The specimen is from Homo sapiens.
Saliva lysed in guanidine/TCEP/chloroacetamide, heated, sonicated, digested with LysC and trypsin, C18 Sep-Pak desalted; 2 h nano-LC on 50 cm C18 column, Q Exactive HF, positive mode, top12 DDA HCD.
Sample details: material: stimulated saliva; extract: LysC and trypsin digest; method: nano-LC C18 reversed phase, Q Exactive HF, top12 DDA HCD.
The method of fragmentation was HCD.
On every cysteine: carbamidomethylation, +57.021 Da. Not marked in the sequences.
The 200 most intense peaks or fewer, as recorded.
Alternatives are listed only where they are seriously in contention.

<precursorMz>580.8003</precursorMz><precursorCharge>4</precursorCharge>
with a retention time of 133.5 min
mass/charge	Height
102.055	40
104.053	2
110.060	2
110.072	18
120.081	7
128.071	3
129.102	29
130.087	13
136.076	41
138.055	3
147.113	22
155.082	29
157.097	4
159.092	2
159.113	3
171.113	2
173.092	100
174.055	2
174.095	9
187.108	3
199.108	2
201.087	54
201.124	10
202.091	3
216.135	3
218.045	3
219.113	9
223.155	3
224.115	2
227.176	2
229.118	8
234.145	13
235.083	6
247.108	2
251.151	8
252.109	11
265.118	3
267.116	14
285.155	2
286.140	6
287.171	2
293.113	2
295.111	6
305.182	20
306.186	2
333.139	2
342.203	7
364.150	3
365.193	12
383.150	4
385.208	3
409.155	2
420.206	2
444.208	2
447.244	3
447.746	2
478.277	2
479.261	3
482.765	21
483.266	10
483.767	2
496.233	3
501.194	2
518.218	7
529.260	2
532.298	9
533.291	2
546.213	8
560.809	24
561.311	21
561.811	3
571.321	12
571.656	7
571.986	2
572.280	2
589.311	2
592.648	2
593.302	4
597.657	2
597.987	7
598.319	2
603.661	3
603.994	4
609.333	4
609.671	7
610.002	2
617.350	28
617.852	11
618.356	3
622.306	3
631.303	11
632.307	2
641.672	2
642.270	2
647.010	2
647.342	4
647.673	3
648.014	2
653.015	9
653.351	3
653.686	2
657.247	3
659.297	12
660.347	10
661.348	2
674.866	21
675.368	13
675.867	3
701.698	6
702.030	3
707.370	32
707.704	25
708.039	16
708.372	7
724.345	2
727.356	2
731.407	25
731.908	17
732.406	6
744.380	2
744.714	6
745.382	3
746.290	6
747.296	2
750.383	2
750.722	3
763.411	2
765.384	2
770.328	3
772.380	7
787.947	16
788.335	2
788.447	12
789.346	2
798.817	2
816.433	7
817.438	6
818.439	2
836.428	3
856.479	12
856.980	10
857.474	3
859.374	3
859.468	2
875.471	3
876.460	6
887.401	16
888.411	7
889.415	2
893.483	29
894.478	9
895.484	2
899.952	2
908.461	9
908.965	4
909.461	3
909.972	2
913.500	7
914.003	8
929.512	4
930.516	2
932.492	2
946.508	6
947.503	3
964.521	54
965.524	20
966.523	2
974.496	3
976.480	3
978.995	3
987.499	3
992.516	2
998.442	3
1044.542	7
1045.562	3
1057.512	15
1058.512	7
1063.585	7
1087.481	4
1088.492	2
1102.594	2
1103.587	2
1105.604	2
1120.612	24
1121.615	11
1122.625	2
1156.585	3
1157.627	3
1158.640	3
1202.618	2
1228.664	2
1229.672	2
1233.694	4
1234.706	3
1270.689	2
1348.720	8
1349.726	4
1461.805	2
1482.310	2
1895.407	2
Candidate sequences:
1. AEYMNHLIDIGVAGFRIDASK, low, 50%
2. AEYMNHLIDIGVAGFRLDASK, low, 50%
Measured neutral mass: 2319.172 Da
What each peak is (first sequence): [(147.113, "y1"), (234.145, "y2"), (305.182, "y3"), (420.206, "y4"), (533.291, "y5"), (893.483, "y8"), (447.244, "y8²⁺"), (964.521, "y9"), (482.765, "y9²⁺"), (1063.585, "y10"), (532.298, "y10²⁺"), (1120.612, "y11"), (560.809, "y11²⁺"), (1233.694, "y12"), (617.350, "y12²⁺"), (1348.720, "y13"), (674.866, "y13²⁺"), (1461.805, "y14"), (731.407, "y14²⁺"), (787.947, "y15²⁺"), (856.479, "y16²⁺"), (571.321, "y16³⁺"), (913.500, "y17²⁺"), (609.333, "y17³⁺"), (653.015, "y18³⁺"), (707.370, "y19³⁺"), (750.383, "y20³⁺"), (201.087, "b2"), (364.150, "b3"), (746.290, "b6"), (859.374, "b7"), (1087.481, "b9"), (129.102, "y1-H2O"), (130.087, "y1-NH3"), (216.135, "y2-H2O"), (287.171, "y3-H2O"), (875.471, "y8-H2O"), (876.460, "y8-NH3"), (946.508, "y9-H2O"), (1102.594, "y11-H2O"), (1103.587, "y11-NH3"), (173.092, "a2"), (157.097, "int GV"), (171.113, "int IG"), (201.124, "int ID-CO"), (223.155, "int HL-CO"), (224.115, "int NH-CO"), (227.176, "int LI"), (229.118, "int ID"), (251.151, "int HL"), (252.109, "int NH"), (265.118, "int EY-CO"), (267.116, "int YM-CO"), (285.155, "int GVAG"), (286.140, "int DIG"), (293.113, "int EY"), (295.111, "int YM"), (342.203, "int LID"), (365.193, "int NHL"), (383.150, "int MNH"), (385.208, "int DIGV"), (409.155, "int YMN"), (478.277, "int NHLI"), (479.261, "int HLID"), (496.233, "int MNHL"), (546.213, "int YMNH"), (102.055, "immonium E"), (104.053, "immonium M"), (110.072, "immonium H"), (120.081, "immonium F"), (136.076, "immonium Y"), (174.095, "a2 isotope"), (202.091, "b2 isotope"), (306.186, "y3 isotope"), (447.746, "y8²⁺ isotope"), (483.266, "y9²⁺ isotope"), (483.767, "y9²⁺ 2nd isotope"), (561.311, "y11²⁺ isotope"), (561.811, "y11²⁺ 2nd isotope"), (571.656, "y16³⁺ isotope"), (571.986, "y16³⁺ 2nd isotope"), (609.671, "y17³⁺ isotope"), (610.002, "y17³⁺ 2nd isotope"), (617.852, "y12²⁺ isotope"), (618.356, "y12²⁺ 2nd isotope"), (653.351, "y18³⁺ isotope"), (653.686, "y18³⁺ 2nd isotope"), (675.368, "y13²⁺ isotope"), (675.867, "y13²⁺ 2nd isotope"), (707.704, "y19³⁺ isotope"), (708.039, "y19³⁺ 2nd isotope"), (708.372, "y19³⁺ 3rd isotope"), (731.908, "y14²⁺ isotope"), (732.406, "y14²⁺ 2nd isotope"), (747.296, "b6 isotope"), (750.722, "y20³⁺ isotope"), (788.447, "y15²⁺ isotope"), (856.980, "y16²⁺ isotope"), (857.474, "y16²⁺ 2nd isotope"), (894.478, "y8 isotope"), (895.484, "y8 2nd isotope"), (914.003, "y17²⁺ isotope"), (947.503, "y9-H2O isotope"), (965.524, "y9 isotope"), (966.523, "y9 2nd isotope"), (1088.492, "b9 isotope"), (1121.615, "y11 isotope"), (1122.625, "y11 2nd isotope"), (1234.706, "y12 isotope"), (1349.726, "y13 isotope")]